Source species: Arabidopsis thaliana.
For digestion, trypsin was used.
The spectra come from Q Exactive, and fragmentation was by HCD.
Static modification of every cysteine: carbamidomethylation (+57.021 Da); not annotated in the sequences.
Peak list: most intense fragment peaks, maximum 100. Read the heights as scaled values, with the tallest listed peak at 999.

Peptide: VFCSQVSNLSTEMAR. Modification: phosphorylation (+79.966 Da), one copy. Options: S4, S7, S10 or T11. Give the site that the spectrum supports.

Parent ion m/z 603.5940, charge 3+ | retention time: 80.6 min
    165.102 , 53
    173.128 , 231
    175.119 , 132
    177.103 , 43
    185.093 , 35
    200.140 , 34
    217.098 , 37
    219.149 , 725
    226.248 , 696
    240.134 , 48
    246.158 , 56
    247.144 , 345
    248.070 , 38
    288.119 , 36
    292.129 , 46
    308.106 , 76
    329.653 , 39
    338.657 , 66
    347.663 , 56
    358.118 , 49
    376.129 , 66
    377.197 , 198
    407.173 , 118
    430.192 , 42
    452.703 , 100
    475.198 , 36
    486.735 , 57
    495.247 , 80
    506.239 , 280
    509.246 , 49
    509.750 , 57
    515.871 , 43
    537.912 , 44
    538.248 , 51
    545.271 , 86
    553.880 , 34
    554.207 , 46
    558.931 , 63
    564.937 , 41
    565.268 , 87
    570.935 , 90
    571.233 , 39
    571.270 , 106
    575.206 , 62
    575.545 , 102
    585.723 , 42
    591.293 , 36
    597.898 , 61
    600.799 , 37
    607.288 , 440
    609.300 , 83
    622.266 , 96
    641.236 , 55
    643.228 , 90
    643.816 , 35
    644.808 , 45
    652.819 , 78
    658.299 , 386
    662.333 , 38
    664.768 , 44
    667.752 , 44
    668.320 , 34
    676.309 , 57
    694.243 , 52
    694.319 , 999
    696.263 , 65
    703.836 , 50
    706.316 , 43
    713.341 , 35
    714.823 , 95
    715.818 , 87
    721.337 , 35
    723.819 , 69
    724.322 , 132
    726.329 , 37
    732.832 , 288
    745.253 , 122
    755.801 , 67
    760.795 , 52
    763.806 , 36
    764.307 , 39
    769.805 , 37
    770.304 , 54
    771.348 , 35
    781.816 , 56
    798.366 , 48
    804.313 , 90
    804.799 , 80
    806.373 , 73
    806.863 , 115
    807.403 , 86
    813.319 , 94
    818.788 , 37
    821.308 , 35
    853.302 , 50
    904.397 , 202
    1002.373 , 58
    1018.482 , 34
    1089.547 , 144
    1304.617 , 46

S7 fits b5 at 622.266 and b6 at 721.337; the alternative, S4, fails to. The evidence from y6 at 694.319, y7 at 807.403 and b8 at 1002.373 fits S7 and not S10. y5 at 607.288, y6 at 694.319 and y7 at 807.403 can be explained by S7 but not by T11. Site: S7. Peptide: VFCSQVS[Phospho]NLSTEMAR.

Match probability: 99%
What each peak is: y1 (175.119), a2 (219.149), y2 (246.158), b2 (247.144), int. CS (248.070), int. FC (308.106), y6-H2O 2+ (338.657), y6 2+ (347.663), int. CSQ-H2O (358.118), int. CSQ (376.129), y3 (377.197), b3 (407.173), int. CSQV (475.198), y4 (506.239), y10-H3PO4 2+ (545.271), prec-H3PO4 3+ (570.935), prec-H3PO4 3+ M+1 (571.270), y5 (607.288), y11-H3PO4 2+ (609.300), b5 (622.266), y12-H3PO4 2+ (652.819), y6-H2O (676.309), y6 (694.319), b6 (721.337), y13-H3PO4 2+ (732.832), y13 2+ (781.816), y14-H3PO4 2+ (806.373), y7 (807.403), b8-H3PO4 (904.397), b8 (1002.373), y12-H3PO4 (1304.617)